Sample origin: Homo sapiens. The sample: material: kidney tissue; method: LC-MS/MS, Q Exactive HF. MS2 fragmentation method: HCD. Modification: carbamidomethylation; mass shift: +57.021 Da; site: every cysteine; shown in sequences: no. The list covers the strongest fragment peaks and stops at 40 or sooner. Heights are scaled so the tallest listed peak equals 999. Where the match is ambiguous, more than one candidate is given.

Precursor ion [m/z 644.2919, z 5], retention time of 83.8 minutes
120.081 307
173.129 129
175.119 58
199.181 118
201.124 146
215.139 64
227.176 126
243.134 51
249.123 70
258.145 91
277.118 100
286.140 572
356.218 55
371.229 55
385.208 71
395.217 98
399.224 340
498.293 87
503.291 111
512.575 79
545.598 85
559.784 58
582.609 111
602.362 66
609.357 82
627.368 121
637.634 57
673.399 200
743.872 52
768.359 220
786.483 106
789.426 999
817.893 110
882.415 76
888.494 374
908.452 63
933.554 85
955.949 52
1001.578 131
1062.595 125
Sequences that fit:
#1 TQETLLCMACVFEVSNSEHGAQHHIYR (low)
Fragment matches: immonium F at 120.081 | y1 at 175.119 | y13+++ at 512.575 | y14+++ at 545.598 | y9++ at 559.784 | y16+++ at 637.634 | y13++ at 768.359 | y14++ at 817.893 | y15++ at 882.415 | y16++ at 955.949